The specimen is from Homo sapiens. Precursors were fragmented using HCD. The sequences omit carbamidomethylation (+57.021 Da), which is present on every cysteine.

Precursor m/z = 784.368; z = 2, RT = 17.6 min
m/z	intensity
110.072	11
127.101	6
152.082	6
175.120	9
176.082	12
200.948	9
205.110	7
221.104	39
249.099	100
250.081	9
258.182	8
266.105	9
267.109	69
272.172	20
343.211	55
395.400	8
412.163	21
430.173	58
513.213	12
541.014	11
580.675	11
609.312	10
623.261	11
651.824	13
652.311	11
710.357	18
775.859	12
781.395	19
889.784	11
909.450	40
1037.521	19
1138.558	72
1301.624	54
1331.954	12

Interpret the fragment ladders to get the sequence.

Taking the precursor at m/z 784.368 with its charge of 2+, we get a neutral mass of 1566.721 Da.

y ions: C-terminus first, starting mass water plus a proton (19.018):
y1 175.120: +156.102 = R
y2 272.172: +97.052 = P
y3 343.211: +71.039 = A
y5 609.312: +266.101 = a gap consistent with E + H
y6 710.357: +101.045 = T
y7 781.395: +71.038 = A
y8 909.450: +128.055 = Q
y9 1037.521: +128.071 = Q
y10 1138.558: +101.037 = T
y11 1301.624: +163.066 = Y
Between the last y ion and the whole peptide (MH+): 266.10 = a gap consistent with E + H

b ions in order from the N-terminus, measured from a proton (1.007):
b2 267.109: +266.102 = a gap consistent with E + H
b3 430.173: +163.064 = Y

Sequence with mass gaps: [gap 266.102]YTQQAT[gap 266.101]APR.

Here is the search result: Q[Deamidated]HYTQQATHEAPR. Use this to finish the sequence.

Gap 266.102 -> Q[Deamidated]H (266.102)
Gap 266.101 -> HE (266.102)
The peptide's calculated mass is 1566.718 Da.

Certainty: near certain
Marked peaks:
immonium H	110.072
y1	175.120
b2-H2O	249.099
b2-NH3	250.081
b2	267.109
y2	272.172
y3	343.211
b3-H2O	412.163
b3	430.173
b4-H2O	513.213
y5	609.312
y6	710.357
precursor-NH3++	775.859
y7	781.395
y8	909.450
y9	1037.521
y10	1138.558
y11	1301.624